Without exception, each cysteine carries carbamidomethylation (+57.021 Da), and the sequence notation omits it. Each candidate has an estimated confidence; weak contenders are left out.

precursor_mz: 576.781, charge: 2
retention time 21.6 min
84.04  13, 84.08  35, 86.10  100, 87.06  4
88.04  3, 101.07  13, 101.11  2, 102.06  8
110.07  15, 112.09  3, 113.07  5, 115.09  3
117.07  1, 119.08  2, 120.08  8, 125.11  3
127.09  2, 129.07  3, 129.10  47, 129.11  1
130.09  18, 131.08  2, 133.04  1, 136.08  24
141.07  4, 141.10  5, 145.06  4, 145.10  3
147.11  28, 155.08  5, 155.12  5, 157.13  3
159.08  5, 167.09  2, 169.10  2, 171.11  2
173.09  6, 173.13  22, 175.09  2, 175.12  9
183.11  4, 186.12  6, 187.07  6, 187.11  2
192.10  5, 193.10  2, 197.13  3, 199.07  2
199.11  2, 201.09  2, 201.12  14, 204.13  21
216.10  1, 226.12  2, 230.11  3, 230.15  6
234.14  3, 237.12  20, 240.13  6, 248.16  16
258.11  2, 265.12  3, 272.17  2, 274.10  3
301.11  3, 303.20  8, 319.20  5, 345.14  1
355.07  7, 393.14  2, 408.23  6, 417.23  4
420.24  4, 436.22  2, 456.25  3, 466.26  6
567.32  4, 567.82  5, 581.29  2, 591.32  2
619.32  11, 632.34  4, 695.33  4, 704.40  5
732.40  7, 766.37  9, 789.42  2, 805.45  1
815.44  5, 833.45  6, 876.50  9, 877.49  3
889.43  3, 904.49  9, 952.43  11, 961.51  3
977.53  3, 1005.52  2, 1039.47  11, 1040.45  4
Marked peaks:
| m/z | ion |
|---|---|
| 147.11 | y1 +K |
| 204.13 | y2 +G |
| 303.20 | y3 +V |
| 466.26 | y4 +Y |
| 581.29 | y5 +D |
| 695.33 | y6 +N |
| 766.37 | y7 +A |
| 952.43 | y9 +GE |
| 1039.47 | y10 +S |
| 201.12 | b2 +LS |
| 129.10 | y1-H2O |
| 130.09 | y1-NH3 |
| 186.12 | y2-H2O |
| 187.11 | y2-NH3 |
| 183.11 | b2-H2O |
| 240.13 | b3-H2O |
| 173.13 | a2 |
| 230.15 | a3 |
| 117.07 | internal SG-CO |
| 145.06 | internal SG |
| 159.08 | internal GE-CO |
| 173.09 | internal EA-CO |
| 187.07 | internal GE |
| 201.09 | internal EA |
| 258.11 | internal GEA |
| 274.10 | internal SGE |
| 301.11 | internal AND |
| 345.14 | internal SGEA |
| 393.14 | internal NDY |
| 84.04 | imm(E-H2O) |
| 84.08 | imm(K-NH3) |
| 86.10 | imm(L/I) |
| 87.06 | imm(N) |
| 88.04 | imm(D) |
| 101.11 | imm(K) |
| 102.06 | imm(E) |
| 136.08 | imm(Y) |
Assignment: LSGEANDYVGK, probability 99%
Modified residues: none; Monoisotopic mass: 1151.5459 Da; Matched intensity: 61%; Cleavages seen: 9 of 10; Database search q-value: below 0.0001; Taxon: Phaeodactylum tricornutum; Observed mass: 1151.547 Da; Order not shown by the fragments: G3-E4
Probable second peptide in the scan: RLEGYITATK (2+), giving y2 248.16, y3 319.20, y4 420.24, b4 456.25, b5 619.32, b6 732.40, b7 833.45, b8 904.49

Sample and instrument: Sample organism: Phaeodactylum tricornutum. The study follows the in vivo localisation of fluorescently tagged iron starvation induced proteins in the diatom Phaeodactylum tricornutum under different iron sources and iron status. A global proteomic analysis compared iron-deficient cells with iron-deficient cells exposed to the siderophore-analogue gallium-desferrichrome (Ga(III)-DFCH) to identify cellular responses to siderophores. Recorded for this sample: material: cells. Protease used: trypsin. Spectra from Q Exactive Plus.